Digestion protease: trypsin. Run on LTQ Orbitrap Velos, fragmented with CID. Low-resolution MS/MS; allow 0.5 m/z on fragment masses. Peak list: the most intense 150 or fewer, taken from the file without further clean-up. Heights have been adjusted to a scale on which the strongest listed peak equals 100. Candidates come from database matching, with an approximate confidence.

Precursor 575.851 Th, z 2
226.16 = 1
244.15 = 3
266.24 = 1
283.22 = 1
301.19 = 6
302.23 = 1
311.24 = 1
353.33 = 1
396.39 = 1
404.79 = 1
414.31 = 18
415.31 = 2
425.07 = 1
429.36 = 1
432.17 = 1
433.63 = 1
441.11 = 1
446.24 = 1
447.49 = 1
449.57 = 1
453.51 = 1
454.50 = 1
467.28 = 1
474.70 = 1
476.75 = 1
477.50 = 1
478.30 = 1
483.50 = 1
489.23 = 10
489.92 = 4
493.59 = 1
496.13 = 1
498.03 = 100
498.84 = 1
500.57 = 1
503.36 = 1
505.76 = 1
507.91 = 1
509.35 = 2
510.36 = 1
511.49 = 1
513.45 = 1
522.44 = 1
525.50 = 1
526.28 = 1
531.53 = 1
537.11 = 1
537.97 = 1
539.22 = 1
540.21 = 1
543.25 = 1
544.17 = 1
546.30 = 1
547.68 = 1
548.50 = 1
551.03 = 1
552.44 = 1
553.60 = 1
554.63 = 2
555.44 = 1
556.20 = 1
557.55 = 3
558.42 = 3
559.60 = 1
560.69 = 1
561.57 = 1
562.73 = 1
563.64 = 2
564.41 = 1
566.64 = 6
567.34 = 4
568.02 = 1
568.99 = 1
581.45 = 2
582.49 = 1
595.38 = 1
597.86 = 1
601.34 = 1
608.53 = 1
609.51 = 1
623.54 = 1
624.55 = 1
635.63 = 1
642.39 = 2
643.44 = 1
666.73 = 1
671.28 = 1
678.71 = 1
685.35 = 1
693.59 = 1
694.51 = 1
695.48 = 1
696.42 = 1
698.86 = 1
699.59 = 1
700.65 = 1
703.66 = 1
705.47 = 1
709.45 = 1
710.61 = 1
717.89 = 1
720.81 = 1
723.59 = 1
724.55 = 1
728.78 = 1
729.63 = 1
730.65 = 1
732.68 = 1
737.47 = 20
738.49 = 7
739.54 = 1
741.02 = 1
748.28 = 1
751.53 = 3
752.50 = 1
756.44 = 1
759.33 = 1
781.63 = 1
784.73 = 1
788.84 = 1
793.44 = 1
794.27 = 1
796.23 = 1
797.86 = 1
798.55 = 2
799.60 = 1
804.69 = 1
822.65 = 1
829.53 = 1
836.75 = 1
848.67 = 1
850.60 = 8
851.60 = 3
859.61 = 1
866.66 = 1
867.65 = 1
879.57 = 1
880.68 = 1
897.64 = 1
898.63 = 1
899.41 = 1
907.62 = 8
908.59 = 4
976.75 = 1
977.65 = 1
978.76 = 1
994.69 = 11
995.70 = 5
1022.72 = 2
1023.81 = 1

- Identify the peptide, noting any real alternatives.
  GVPVRVEIGPK
Posterior probability: 99%

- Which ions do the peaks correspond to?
  498.03	y9++
737.47	b7+
414.31	y4+
994.69	y9+
489.23	y9-H2O++ or y9-NH3++
850.60	b8+
907.62	b9+
738.49	b7+ iso1
301.19	y3+
995.70	y9+ iso1
908.59	b9+ iso1
851.60	b8+ iso1
244.15	y2+
415.31	y4+ iso1
642.39	y6+
643.44	y6+ iso1

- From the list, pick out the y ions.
  y2, y3, y4, y6 and y9.

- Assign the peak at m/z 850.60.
  The ion at m/z 850.60 is b8+, corresponding to the first 8 residues (GVPVRVEI), charge 1+.